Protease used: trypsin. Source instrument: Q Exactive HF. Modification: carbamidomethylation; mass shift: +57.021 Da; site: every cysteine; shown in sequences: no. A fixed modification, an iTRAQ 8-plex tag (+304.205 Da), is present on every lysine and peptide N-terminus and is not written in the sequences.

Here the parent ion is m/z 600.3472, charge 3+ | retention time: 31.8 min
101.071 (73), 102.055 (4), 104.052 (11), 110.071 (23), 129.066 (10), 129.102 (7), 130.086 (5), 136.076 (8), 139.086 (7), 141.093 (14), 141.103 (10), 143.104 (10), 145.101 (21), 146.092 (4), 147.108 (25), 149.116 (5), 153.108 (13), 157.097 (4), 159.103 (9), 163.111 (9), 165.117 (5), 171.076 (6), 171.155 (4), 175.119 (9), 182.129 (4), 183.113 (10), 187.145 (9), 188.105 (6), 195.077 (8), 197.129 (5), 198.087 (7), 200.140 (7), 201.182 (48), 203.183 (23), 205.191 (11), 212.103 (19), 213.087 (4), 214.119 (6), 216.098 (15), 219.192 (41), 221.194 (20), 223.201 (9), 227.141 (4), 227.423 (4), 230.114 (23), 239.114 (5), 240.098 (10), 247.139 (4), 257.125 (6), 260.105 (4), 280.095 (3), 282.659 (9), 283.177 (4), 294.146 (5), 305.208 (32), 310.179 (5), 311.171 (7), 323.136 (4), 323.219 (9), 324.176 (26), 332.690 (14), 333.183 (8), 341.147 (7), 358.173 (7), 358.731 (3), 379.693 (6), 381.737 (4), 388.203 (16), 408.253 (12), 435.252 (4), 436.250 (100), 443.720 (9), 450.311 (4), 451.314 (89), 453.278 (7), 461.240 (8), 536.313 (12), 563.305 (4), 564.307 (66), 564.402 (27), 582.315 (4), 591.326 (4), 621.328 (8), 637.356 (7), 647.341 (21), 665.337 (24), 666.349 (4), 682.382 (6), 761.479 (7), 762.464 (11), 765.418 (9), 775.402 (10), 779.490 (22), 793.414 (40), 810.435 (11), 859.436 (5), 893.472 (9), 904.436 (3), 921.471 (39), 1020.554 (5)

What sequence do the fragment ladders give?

Taking the precursor at m/z 600.3472 with its charge of 3+, we get a neutral mass of 1798.020 Da.

The y ions, taken from the C-terminus, build up from water plus a proton (19.018):
y1 451.314: +432.296 = K(+304.21)
y2 564.402: +113.088 = L/I
y4 779.490: +215.088 = tentatively N + T, or Q + S, order unknown
From the final y ion to the whole peptide (MH+): 1019.54 = unidentified residues

Here is the b series, read from the N-terminus and starting from a proton (1.007):
b1 436.250: +435.243 = M with the terminal +304.21
b2 564.307: +128.057 = Q
b4 793.414: +229.107 = tentatively Q + T, order unknown
b5 921.471: +128.057 = Q
b6 1020.554: +99.083 = V

Result: MQ(229.107 Da)QV(215.088 Da)LK, incomplete where a mass is shown. Each L may be isoleucine.

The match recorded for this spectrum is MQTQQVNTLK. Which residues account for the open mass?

- TQ: calculated 229.106, observed 229.107
- NT: calculated 215.091, observed 215.088
Peptide mass: 1798.023 Da (calculated).

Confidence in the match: 0.99
Ion assignments:
m/z 101.071: imm. Q
m/z 104.052: imm. M
m/z 358.173: int. QTQ
m/z 381.737: y4-NH3 2+
m/z 408.253: a1
m/z 436.250: b1
m/z 451.314: y1
m/z 536.313: a2
m/z 564.307: b2
m/z 564.402: y2
m/z 637.356: a3
m/z 647.341: b3-H2O
m/z 682.382: y9 2+
m/z 761.479: y4-H2O
m/z 762.464: y4-NH3
m/z 765.418: a4
m/z 775.402: b4-H2O
m/z 779.490: y4
m/z 793.414: b4
m/z 893.472: a5
m/z 904.436: b5-NH3
m/z 921.471: b5
m/z 1020.554: b6